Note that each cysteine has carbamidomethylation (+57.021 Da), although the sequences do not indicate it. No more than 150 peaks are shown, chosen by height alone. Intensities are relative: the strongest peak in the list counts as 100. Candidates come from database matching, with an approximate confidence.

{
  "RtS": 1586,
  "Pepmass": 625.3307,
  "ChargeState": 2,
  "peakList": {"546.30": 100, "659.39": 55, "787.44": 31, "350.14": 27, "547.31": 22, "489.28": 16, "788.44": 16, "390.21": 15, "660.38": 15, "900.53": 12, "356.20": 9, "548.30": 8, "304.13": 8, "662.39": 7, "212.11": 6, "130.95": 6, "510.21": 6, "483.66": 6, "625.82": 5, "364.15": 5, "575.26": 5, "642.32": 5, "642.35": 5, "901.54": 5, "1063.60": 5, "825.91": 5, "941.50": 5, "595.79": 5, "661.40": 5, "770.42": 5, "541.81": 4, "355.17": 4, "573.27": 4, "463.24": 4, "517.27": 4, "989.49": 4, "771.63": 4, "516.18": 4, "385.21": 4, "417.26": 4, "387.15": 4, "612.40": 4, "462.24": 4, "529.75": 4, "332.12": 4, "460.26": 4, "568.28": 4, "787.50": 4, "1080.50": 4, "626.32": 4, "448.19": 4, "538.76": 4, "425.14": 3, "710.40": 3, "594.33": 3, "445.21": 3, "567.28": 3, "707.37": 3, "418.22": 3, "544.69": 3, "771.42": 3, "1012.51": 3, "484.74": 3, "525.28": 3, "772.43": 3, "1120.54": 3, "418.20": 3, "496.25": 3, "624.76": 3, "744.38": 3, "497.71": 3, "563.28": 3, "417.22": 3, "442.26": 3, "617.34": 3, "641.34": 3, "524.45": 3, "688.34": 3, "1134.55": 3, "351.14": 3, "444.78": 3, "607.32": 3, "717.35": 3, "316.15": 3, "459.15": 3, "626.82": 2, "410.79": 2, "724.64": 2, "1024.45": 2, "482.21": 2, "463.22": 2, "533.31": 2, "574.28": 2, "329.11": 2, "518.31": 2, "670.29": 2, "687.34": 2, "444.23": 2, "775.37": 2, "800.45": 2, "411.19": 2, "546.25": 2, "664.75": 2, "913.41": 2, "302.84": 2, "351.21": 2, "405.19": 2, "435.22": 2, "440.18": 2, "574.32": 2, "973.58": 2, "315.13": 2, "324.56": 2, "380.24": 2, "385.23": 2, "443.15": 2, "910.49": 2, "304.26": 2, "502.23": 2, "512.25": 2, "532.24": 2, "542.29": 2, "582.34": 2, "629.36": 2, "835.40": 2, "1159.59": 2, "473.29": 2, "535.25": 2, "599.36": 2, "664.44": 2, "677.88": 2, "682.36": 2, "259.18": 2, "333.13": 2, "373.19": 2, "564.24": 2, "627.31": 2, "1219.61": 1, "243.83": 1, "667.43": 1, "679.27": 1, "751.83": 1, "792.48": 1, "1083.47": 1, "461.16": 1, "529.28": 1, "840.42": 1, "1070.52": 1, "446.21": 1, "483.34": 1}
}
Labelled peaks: 390.21 -> y3 +NTR, 489.28 -> y4 +V, 546.30 -> y5 +G, 659.39 -> y6 +I, 787.44 -> y7 +Q, 900.53 -> y8 +L, 1063.60 -> y9 +Y, 350.14 -> b3 +EGY, 463.22 -> b4 +L, 373.19 -> y3-NH3, 529.28 -> y5-NH3, 642.35 -> y6-NH3, 770.42 -> y7-NH3, 442.26 -> y8-NH3++, 332.12 -> b3-H2O, 445.21 -> b4-H2O, 573.27 -> b5-H2O, 687.34 -> b6-NH3, 435.22 -> a4, 462.24 -> internal-GYLQ, 351.14 -> b3 M+1, 446.21 -> b4-H2O M+1, 574.28 -> b5-H2O M+1, 788.44 -> y7 M+1, 901.54 -> y8 M+1
Proposed sequence: EGYLQIGVNTR (prob. 0.70) or EGYIQIGVNTR (prob. 0.25)
Neutral mass: 1248.647 Da

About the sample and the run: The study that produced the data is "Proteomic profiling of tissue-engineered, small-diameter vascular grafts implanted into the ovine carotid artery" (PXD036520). Sample source (organism): Ovis aries. The digesting enzyme was trypsin. For these measurements the instrument was timsTOF Pro.